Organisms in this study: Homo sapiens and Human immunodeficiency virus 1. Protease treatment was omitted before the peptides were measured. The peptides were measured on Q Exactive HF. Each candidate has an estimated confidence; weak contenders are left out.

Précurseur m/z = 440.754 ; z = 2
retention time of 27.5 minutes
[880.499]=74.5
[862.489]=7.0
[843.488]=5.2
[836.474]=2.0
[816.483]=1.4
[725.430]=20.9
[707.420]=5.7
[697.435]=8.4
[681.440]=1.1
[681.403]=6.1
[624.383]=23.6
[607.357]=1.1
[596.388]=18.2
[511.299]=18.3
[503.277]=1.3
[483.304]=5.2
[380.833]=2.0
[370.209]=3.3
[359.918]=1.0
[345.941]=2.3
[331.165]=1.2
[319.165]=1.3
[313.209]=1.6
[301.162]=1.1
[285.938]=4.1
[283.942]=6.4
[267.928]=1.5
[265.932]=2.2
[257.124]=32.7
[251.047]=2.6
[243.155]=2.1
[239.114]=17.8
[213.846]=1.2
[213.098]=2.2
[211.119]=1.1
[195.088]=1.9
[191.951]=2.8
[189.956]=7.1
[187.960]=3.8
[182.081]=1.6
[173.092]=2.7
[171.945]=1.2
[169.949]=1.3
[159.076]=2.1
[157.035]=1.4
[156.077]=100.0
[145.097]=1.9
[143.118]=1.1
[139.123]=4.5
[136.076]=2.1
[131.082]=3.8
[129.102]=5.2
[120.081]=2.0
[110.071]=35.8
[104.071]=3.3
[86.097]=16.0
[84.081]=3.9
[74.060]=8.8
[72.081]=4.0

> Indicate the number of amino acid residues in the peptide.
The peptide is 8 residues long.

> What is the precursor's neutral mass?
In daltons, 879.493, from (m/z − 1.00728) × 2.

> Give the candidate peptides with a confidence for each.
RSGPIITH (confidence 0.98)

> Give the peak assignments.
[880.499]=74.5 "p"
[862.489]=7.0 "n/a"
[843.488]=5.2 "n/a"
[836.474]=2.0 "n/a"
[816.483]=1.4 "n/a"
[725.430]=20.9 "b7"
[707.420]=5.7 "b7-H2O"
[697.435]=8.4 "a7"
[681.440]=1.1 "n/a"
[681.403]=6.1 "n/a"
[624.383]=23.6 "b6"
[607.357]=1.1 "b6-NH3"
[596.388]=18.2 "a6"
[511.299]=18.3 "b5"
[503.277]=1.3 "n/a"
[483.304]=5.2 "a5"
[380.833]=2.0 "n/a"
[370.209]=3.3 "y3"
[359.918]=1.0 "n/a"
[345.941]=2.3 "n/a"
[331.165]=1.2 "n/a"
[319.165]=1.3 "n/a"
[313.209]=1.6 "n/a"
[301.162]=1.1 "b3"
[285.938]=4.1 "n/a"
[283.942]=6.4 "n/a"
[267.928]=1.5 "n/a"
[265.932]=2.2 "n/a"
[257.124]=32.7 "y2"
[251.047]=2.6 "n/a"
[243.155]=2.1 "n/a"
[239.114]=17.8 "y2-H2O"
[213.846]=1.2 "n/a"
[213.098]=2.2 "n/a"
[211.119]=1.1 "n/a"
[195.088]=1.9 "n/a"
[191.951]=2.8 "n/a"
[189.956]=7.1 "n/a"
[187.960]=3.8 "n/a"
[182.081]=1.6 "n/a"
[173.092]=2.7 "n/a"
[171.945]=1.2 "n/a"
[169.949]=1.3 "n/a"
[159.076]=2.1 "n/a"
[157.035]=1.4 "n/a"
[156.077]=100.0 "y1"
[145.097]=1.9 "n/a"
[143.118]=1.1 "n/a"
[139.123]=4.5 "n/a"
[136.076]=2.1 "n/a"
[131.082]=3.8 "n/a"
[129.102]=5.2 "n/a"
[120.081]=2.0 "n/a"
[110.071]=35.8 "imm H"
[104.071]=3.3 "n/a"
[86.097]=16.0 "imm L/I"
[84.081]=3.9 "n/a"
[74.060]=8.8 "imm T"
[72.081]=4.0 "n/a"

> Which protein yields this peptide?
Tyrosine-protein phosphatase non-receptor type 13 (PTPN13, Q12923, Homo sapiens), residues 2400 to 2407.

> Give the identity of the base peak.
The m/z 156.077 peak is y1, meaning the last residue (H), charge 1+.

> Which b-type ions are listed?
b3, b5, b6 and b7.